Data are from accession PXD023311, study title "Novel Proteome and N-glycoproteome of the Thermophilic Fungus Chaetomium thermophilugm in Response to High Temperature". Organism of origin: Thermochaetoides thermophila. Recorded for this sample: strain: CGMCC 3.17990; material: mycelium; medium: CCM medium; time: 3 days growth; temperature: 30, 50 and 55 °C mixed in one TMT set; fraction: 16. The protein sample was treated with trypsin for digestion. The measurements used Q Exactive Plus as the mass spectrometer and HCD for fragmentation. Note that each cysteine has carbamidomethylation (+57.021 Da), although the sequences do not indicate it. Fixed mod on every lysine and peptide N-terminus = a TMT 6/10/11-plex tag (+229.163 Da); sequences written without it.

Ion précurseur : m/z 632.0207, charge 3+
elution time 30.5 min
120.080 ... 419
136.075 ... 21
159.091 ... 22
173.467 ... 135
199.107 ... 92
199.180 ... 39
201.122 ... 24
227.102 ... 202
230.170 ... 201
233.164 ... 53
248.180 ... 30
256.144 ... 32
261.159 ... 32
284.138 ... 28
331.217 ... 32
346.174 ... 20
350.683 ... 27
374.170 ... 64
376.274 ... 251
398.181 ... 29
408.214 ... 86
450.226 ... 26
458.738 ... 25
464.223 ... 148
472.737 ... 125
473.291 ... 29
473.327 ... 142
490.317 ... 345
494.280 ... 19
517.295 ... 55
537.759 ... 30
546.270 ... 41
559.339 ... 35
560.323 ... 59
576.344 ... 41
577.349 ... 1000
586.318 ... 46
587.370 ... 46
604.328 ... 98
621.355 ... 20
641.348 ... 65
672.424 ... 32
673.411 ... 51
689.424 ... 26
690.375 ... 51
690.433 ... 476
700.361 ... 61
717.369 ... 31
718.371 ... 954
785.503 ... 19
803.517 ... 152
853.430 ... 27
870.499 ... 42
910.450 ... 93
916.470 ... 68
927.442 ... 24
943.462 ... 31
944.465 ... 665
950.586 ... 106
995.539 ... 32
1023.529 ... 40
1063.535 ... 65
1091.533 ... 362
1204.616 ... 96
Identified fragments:
| m/z | ion |
|---|---|
| 120.080 | Imm-F |
| 159.091 | Imm-W |
| 199.107 | PE-CO internal |
| 201.122 | LS internal |
| 227.102 | PE internal |
| 230.170 | intact tag |
| 233.164 | FL-CO internal |
| 261.159 | FL internal |
| 331.217 | b1 |
| 374.170 | PEF internal |
| 376.274 | y1 |
| 473.291 | y2-NH3 |
| 490.317 | y2 |
| 517.295 | b2 |
| 559.339 | y3-H2O |
| 560.323 | y3-NH3 |
| 577.349 | y3 |
| 586.318 | b3-H2O |
| 604.328 | b3 |
| 672.424 | y4-H2O |
| 673.411 | y4-NH3 |
| 690.375 | a4 |
| 690.433 | y4 |
| 700.361 | b4-H2O |
| 718.371 | b4 |
| 785.503 | y5-H2O |
| 803.517 | y5 |
| 916.470 | a6 |
| 927.442 | b6-NH3 |
| 944.465 | b6 |
| 950.586 | y6 |
| 1063.535 | a7 |
| 1091.533 | b7 |
| 1204.616 | b8 |
Suggested sequence: TWSNPEFLLSNK - 0.99
Theoretical neutral mass: 1893.0402 Da | Error: +0.0 ppm | Backbone bonds with an ion: 10 of 11 | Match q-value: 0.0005 | Source protein: DUF3500 domain-containing protein (CTHT_0059850, G0SEV6) | Species: Chaetomium thermophilum | Precursor neutral mass: 1893.040 Da | Residues whose order the peaks leave open: P5-E6